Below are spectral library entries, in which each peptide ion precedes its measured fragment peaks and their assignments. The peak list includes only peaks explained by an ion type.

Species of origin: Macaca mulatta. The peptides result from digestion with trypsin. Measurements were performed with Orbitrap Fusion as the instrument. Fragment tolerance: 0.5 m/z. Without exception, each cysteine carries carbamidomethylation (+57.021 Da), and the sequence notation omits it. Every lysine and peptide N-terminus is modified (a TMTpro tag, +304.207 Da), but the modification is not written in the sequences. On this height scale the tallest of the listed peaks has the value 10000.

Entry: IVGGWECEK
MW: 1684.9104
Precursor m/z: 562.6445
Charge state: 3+
mass/charge	int	Annotation
290.73	296	y2^2
370.70	5200	y3^2
409.25	1749	b5^2
418.32	1260	b1
426.22	1093	y4-18^2
435.25	1749	y4^2
451.34	10000	y1
452.29	1437	y1 isotope
473.82	4580	b6^2
517.41	1287	b2
528.35	338	y5^2
553.84	3699	b7^2
580.37	5835	y2
585.33	500	y7^2
609.35	436	b8-18^2
618.32	3794	b8^2
631.38	1962	b4
632.42	540	b4 isotope
722.44	288	y3-18
740.45	3638	y3
741.44	919	y3 isotope
817.55	4216	b5
818.52	2456	b5 isotope
851.47	364	y4-18
946.63	5435	b6
947.59	2346	b6 isotope
1106.69	307	b7
Posterior probability: 99%